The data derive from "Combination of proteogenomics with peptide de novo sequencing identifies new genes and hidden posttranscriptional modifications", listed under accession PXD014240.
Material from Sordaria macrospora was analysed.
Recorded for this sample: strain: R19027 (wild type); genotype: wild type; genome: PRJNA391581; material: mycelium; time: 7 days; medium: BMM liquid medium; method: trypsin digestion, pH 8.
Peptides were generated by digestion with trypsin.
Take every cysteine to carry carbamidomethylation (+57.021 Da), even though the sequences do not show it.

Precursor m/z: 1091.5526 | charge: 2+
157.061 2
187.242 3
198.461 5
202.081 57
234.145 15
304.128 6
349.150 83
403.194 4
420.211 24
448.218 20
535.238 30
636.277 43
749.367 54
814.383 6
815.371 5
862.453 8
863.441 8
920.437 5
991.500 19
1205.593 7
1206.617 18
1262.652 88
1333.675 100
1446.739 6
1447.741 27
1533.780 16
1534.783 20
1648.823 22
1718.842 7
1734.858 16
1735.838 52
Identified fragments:
  202.081 b2
  234.145 y2
  349.150 b3
  420.211 y4
  448.218 b4
  535.238 y5
  636.277 y6
  749.367 y7
  862.453 y8
  920.437 b9
  991.500 y9
  1262.652 y12
  1333.675 y13
  1533.780 y15
  1534.783 y15 iso1
  1734.858 y17
Likeliest peptide: SNFVSNSLAGLTEILTDADSK [0.99]
Modified residues: none | Elemental formula: C93H152N24O36 | Theoretical neutral mass: 2181.0801 Da | Mass error: +4.8 ppm | Intensity explained: 77% | Bonds covered: 13 of 20 | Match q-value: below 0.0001 | From protein: Tubulin-specific chaperone D (SMACR_07381, A0A8S8ZPX8) | Location: 710-730 | Taxon: Sordaria macrospora | Measured neutral mass: 2181.091 Da | Order not shown by the fragments: S1-N2, S5-N6, S7-L8, G10-T12, A18-D19, S20-K21